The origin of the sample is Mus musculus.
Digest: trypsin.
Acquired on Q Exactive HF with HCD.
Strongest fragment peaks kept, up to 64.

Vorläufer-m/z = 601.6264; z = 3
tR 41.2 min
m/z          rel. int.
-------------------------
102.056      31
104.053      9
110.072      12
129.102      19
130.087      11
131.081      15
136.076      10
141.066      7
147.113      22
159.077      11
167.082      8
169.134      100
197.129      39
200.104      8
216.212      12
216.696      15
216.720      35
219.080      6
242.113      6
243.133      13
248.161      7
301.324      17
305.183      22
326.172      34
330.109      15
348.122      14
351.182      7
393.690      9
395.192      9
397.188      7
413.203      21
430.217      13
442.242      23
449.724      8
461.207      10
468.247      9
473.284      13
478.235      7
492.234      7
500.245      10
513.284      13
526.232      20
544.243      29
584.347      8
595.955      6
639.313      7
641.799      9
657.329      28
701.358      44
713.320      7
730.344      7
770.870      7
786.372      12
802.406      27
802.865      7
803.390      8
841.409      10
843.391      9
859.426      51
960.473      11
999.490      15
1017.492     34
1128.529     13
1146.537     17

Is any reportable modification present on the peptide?
Negative.

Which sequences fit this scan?
PVESMLEGTGTTSAHGTK
Reliability: confident

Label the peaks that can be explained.
147.11 -> y(1); 248.16 -> y(2); 305.18 -> y(3); 442.24 -> y(4); 513.28 -> y(5); 701.36 -> y(7); 351.18 -> y(7)^2; 802.41 -> y(8); 859.43 -> y(9); 430.22 -> y(9)^2; 960.47 -> y(10); 1017.49 -> y(11); 1146.54 -> y(12); 197.13 -> b(2); 326.17 -> b(3); 413.20 -> b(4); 544.24 -> b(5); 657.33 -> b(6); 786.37 -> b(7); 843.39 -> b(8); 129.10 -> y(1)-H2O; 130.09 -> y(1)-NH3; 841.41 -> y(9)-H2O; 999.49 -> y(11)-H2O; 500.25 -> y(11)-H2O^2; 1128.53 -> y(12)-H2O; 730.34 -> y(15)-H2O^2; 395.19 -> b(4)-H2O; 526.23 -> b(5)-H2O; 639.31 -> b(6)-H2O; 169.13 -> a(2); 595.96 -> parent-NH3^3; 131.08 -> internal GT-CO; 141.07 -> internal GT-H2O; 159.08 -> internal GT; 219.08 -> internal SM; 243.13 -> internal LE; 348.12 -> internal ESM; 461.21 -> internal ESML; 102.06 -> immonium E; 104.05 -> immonium M; 110.07 -> immonium H

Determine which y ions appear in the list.
y1, y2, y3, y4, y5, y7, y8, y9, y10, y11 and y12.

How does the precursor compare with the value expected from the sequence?
From the calculated m/z, 601.6245, an error of +3.2 ppm follows.

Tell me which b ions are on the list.
b2, b3, b4, b5, b6, b7 and b8.

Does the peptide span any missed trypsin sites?
No, none.